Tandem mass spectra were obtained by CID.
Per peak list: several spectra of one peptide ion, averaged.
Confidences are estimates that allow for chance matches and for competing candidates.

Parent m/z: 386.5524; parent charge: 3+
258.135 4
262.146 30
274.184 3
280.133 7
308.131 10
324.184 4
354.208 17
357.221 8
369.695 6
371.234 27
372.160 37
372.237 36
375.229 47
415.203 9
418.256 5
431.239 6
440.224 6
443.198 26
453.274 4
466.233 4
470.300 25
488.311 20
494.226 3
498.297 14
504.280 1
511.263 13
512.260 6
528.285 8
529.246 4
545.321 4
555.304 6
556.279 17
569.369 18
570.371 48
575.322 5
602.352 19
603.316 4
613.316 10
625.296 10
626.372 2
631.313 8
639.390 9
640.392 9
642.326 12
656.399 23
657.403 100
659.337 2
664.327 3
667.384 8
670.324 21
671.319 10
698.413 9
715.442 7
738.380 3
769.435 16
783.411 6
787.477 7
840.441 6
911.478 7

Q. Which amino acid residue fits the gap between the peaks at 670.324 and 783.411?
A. The residue matching the gap of 113.087 is leucine or isoleucine (L/I), residue mass 113.084.

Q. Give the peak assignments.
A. 262.146 is y2+, 375.229 is y3+, 488.311 is y4+, 602.352 is y5+, 715.442 is y6+, 372.160 is b3+, 443.198 is b4+, 556.279 is b5+, 670.324 is b6+, 783.411 is b7+, 357.221 is y3-H2O+, 470.300 is y4-H2O+, 698.413 is y6-NH3+, 769.435 is y7-NH3+, 440.224 is b8-NH3++, 415.203 is a4+, 528.285 is a5+, 642.326 is a6+, 280.133 is AHA internal, 671.319 is b6+ isotope

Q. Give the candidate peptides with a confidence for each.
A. YAHALNLISR [0.99]

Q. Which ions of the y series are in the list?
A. y2, y3, y4, y5 and y6.

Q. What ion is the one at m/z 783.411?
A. At m/z 783.411: b7+, corresponding to the first 7 residues (YAHALNL), charge 1+.

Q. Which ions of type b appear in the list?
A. b3, b4, b5, b6 and b7.